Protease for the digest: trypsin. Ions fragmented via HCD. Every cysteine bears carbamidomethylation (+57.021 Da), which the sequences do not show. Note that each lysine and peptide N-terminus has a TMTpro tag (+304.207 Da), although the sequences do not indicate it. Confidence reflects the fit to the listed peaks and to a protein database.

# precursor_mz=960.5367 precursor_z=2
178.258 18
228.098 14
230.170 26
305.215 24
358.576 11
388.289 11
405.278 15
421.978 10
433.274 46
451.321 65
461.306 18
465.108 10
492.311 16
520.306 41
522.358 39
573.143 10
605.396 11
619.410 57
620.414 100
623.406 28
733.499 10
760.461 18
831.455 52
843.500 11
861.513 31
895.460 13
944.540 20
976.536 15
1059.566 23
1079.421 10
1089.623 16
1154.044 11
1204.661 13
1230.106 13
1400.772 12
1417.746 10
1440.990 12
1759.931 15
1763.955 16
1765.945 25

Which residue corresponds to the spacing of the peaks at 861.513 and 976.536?
It works out to 115.023, which fits aspartate (D) (residue mass 115.027).

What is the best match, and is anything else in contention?
QSPVDIDTHTAK - 99%

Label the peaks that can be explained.
whole tag at 305.22; a1 at 405.28; b1 at 433.27; y1 at 451.32; a2 at 492.31; b2 at 520.31; y2 at 522.36; y3-H2O at 605.40; y3 at 623.41; y4 at 760.46; b5 at 831.46; y5-H2O at 843.50; y5 at 861.51; b6 at 944.54; y6 at 976.54; b7 at 1059.57; y7 at 1089.62; y8 at 1204.66; y10 at 1400.77

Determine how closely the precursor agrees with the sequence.
The expected m/z is 960.5377, making the error -1.1 ppm.

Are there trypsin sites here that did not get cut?
Zero.

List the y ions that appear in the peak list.
y1, y2, y3, y4, y5, y6, y7, y8 and y10.

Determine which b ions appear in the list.
b1, b2, b5, b6 and b7.